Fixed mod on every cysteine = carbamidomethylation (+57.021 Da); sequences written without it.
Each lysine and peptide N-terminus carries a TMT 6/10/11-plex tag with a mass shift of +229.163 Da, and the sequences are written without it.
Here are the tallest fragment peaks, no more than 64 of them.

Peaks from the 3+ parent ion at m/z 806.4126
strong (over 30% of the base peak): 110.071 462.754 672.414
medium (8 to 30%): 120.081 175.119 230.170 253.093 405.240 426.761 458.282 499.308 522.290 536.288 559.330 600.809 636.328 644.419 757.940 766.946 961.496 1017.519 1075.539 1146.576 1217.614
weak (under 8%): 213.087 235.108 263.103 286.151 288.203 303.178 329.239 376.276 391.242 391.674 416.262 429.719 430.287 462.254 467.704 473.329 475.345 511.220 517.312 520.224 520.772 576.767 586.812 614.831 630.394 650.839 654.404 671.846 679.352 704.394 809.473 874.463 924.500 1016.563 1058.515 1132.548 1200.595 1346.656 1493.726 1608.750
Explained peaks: 110.071 imm H | 120.081 imm F | 175.119 y_1 | 230.170 cleaved tag | 235.108 int(DF-CO) | 253.093 int(HD) | 263.103 int(DF) | 286.151 y_2-NH3 | 303.178 y_2 | 329.239 b_1 | 405.240 b_5++ | 416.262 y_3 | 430.287 a_2 | 458.282 b_2 | 462.754 b_6++ | 517.312 y_4 | 536.288 b_7++ | 559.330 b_3 | 600.809 b_8++ | 630.394 y_5 | 636.328 b_9++ | 644.419 a_4 | 654.404 b_4-H2O | 671.846 b_10++ | 672.414 b_4 | 809.473 b_5 | 874.463 y_7 | 924.500 b_6 | 961.496 y_8 | 1058.515 y_9-NH3 | 1075.539 y_9 | 1146.576 y_10 | 1217.614 y_11 | 1346.656 y_12 | 1493.726 y_13 | 1608.750 y_14
First choice: VETLHDFEAANSDELTLQR [0.99]
Mods: only the fixed ones
Chemical formula: C101[13C]4H166N27[15N]O37
Calculated mass: 2416.2073 Da
Precursor mass error: +3.6 ppm
Bonds covered: 17 of 18
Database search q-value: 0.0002
Source protein: Amphiphysin (Amph, O08838)
Position in protein: 615-633
Organism: Rattus norvegicus
Precursor neutral mass: 2416.216 Da
Stretches of unproven order: D13-E14

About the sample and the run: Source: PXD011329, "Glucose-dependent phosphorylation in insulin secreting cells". Biological source: Rattus norvegicus. Experimental condition: strain: INS-1E; material: cell lysate; medium: Krebs-Ringer bicarbonate HEPES buffer; extract: TiO2 phosphopeptide-enriched; multiplexed conditions: high glucose 16.7 mM and low glucose 2.5 mM at 5, 30 and 60 min. Enzyme used for proteolysis: trypsin. Instrument | LTQ Orbitrap Elite.